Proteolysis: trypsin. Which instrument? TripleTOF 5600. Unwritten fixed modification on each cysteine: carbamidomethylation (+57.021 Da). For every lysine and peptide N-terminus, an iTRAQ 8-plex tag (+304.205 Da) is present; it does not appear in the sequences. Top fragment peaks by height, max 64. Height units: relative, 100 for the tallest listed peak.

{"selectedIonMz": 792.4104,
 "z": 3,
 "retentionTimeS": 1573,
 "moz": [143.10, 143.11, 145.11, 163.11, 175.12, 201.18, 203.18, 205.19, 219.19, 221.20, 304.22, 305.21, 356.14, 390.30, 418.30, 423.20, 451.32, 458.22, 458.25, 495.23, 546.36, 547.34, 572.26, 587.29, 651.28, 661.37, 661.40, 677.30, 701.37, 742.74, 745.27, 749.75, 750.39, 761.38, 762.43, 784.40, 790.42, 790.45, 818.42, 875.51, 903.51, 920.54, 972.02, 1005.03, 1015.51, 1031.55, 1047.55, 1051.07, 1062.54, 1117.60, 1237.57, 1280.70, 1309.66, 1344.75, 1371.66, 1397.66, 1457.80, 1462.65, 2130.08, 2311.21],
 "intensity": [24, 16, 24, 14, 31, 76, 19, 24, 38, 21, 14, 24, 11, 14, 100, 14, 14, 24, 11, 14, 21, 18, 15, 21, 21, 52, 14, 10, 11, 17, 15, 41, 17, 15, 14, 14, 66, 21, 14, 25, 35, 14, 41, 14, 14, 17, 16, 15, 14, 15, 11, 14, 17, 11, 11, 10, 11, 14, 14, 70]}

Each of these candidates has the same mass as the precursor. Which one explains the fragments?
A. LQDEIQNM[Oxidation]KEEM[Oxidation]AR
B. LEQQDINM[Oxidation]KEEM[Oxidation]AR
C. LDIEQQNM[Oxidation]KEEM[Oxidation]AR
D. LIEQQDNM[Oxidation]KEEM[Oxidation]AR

A: LQDEIQNM[Oxidation]KEEM[Oxidation]AR. Count the b and y ions that match: 9 for A, 6 for B, 6 for C and 5 for D.

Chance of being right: 0.99
Fragment annotation:
175.12 y1
305.21 cleaved tag
390.30 a1
418.30 b1
546.36 b2
651.28 y5
661.37 b3
762.43 a4
784.40 y10-H2O++
790.42 b4
875.51 a5
903.51 b5
1031.55 b6
2130.08 b12